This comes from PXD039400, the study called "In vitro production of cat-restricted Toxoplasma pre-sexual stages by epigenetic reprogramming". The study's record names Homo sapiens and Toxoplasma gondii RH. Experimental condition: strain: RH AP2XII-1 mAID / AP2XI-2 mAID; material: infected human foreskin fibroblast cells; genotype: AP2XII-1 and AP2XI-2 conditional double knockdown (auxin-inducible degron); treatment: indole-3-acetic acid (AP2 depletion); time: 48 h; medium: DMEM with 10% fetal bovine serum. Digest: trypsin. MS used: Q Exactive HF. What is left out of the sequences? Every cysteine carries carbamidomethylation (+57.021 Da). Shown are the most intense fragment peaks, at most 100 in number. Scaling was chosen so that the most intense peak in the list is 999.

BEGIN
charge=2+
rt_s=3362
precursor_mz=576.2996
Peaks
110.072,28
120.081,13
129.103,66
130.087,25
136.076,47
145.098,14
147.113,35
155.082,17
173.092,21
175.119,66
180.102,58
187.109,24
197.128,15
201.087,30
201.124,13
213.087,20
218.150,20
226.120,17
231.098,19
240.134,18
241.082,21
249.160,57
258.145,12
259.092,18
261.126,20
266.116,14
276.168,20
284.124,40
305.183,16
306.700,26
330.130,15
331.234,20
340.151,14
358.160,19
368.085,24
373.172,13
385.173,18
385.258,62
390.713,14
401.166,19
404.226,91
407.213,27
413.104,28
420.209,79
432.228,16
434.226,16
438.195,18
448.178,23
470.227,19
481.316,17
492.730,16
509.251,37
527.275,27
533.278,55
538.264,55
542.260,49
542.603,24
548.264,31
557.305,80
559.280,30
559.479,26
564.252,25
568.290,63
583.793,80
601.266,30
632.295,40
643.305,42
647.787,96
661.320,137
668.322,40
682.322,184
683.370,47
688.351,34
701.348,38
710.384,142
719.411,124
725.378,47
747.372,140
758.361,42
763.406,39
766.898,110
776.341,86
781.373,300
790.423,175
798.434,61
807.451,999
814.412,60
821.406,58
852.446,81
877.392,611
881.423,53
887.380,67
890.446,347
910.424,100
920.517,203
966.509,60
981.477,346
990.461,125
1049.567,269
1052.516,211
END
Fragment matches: y8 981.477, y9 1052.516, y1 175.119, y4 538.264, b3-H2O 240.134, immonium F 120.081, b3 258.145
Best candidate: VASWAVSFER
ID confidence: fairly confident, 85%
Mods: none; Bonds covered: 5 of 9; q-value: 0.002; Species: Homo sapiens; Precursor neutral mass: 1150.585 Da